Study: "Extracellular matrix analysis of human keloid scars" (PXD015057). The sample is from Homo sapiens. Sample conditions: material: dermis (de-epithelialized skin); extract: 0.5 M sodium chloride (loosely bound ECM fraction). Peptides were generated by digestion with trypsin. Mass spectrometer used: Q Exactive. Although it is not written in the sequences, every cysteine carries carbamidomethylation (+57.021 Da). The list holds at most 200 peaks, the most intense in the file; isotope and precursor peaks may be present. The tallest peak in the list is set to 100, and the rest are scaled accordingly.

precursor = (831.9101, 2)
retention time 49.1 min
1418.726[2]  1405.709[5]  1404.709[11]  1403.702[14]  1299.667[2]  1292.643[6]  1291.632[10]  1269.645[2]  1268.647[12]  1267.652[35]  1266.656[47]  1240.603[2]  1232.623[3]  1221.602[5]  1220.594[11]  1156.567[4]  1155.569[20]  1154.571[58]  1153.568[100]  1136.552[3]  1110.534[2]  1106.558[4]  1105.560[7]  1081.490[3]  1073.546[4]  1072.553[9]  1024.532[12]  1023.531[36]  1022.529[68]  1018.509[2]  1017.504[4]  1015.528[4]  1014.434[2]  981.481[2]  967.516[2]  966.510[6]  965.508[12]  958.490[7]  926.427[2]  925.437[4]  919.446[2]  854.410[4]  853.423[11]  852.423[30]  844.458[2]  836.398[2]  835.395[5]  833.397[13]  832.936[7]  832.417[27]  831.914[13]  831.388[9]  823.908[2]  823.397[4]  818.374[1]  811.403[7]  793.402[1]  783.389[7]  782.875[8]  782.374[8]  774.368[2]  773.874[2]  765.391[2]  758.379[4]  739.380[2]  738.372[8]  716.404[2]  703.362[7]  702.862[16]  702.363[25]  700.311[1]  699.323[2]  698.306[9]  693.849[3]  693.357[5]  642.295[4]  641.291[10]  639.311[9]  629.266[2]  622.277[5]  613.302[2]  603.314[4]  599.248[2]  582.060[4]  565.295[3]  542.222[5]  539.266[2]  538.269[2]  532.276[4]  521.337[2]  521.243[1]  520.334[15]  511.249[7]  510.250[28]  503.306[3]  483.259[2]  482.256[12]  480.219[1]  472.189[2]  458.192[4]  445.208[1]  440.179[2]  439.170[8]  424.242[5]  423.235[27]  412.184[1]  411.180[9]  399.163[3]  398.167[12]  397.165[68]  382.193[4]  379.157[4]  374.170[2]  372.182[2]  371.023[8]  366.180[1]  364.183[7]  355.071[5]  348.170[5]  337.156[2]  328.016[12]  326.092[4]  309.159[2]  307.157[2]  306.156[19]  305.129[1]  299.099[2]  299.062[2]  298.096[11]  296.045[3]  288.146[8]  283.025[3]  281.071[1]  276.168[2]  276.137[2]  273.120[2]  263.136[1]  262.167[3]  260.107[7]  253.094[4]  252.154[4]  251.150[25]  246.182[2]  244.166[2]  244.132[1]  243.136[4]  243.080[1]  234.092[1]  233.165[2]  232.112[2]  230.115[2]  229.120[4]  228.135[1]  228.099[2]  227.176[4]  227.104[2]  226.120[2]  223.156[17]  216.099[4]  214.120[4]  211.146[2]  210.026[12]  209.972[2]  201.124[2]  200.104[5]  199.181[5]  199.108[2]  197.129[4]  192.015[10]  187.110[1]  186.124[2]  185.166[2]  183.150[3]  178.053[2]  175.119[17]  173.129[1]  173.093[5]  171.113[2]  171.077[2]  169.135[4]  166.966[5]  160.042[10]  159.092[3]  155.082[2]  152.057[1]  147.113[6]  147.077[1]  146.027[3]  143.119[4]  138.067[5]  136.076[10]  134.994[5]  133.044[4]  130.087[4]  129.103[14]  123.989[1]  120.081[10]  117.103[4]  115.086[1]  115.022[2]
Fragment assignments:
- 175.12: y1
- 276.17: y2
- 423.24: y3
- 538.27: y4
- 639.31: y5
- 738.37: y6
- 852.42: y7
- 965.51: y8
- 1022.53: y9
- 1153.57: y10
- 1266.66: y11
- 1403.70: y12
- 702.36: y12^2
- 782.37: y13^2
- 260.11: b2
- 397.17: b3
- 510.25: b4
- 641.29: b5
- 698.31: b6
- 811.40: b7
- 925.44: b8
- 622.28: y5-NH3
- 835.40: y7-NH3
- 1136.55: y10-NH3
- 693.36: y12-H2O^2
- 693.85: y12-NH3^2
- 379.16: b3-H2O
- 232.11: a2
- 482.26: a4
- 823.40: precursor-NH3^2
- 831.91: precursor^2
- 143.12: int GI-CO
- 171.11: int GI
- 173.13: int VT-CO
- 186.12: int NV-CO
- 201.12: int VT
- 214.12: int NV
- 223.16: int HL-CO
- 228.14: int IN
- 251.15: int HL
- 298.10: int CH
- 382.19: int HLM
- 411.18: int CHL
- 542.22: int CHLM
- 120.08: imm F
- 133.04: imm C(cam)
- 252.15: int HL iso1
- 299.10: int CH iso1
- 398.17: b3 iso1
- 412.18: int CHL iso1
- 424.24: y3 iso1
- 483.26: a4 iso1
- 511.25: b4 iso1
- 642.30: b5 iso1
- 702.86: y12^2 iso1
- 703.36: y12^2 iso2
- 739.38: y6 iso1
- 782.88: y13^2 iso1
- 836.40: y7-NH3 iso1
- 853.42: y7 iso1
- 966.51: y8 iso1
- 967.52: y8 iso2
- 1023.53: y9 iso1
- 1024.53: y9 iso2
- 1154.57: y10 iso1
- 1155.57: y10 iso2
- 1156.57: y10 iso3
- 1267.65: y11 iso1
- 1268.65: y11 iso2
- 1269.65: y11 iso3
- 1404.71: y12 iso1
- 1405.71: y12 iso2
Ranking:
#1 VCHLMGINVTDFTR (99%)
PTMs: only the fixed ones; Error: +2.3 ppm; Intensity explained: 65%; Bonds covered: 13 of 13; Source protein: Myosin-11 (MYH11, P35749); Protein positions: 381-394; Stretches of unproven order: none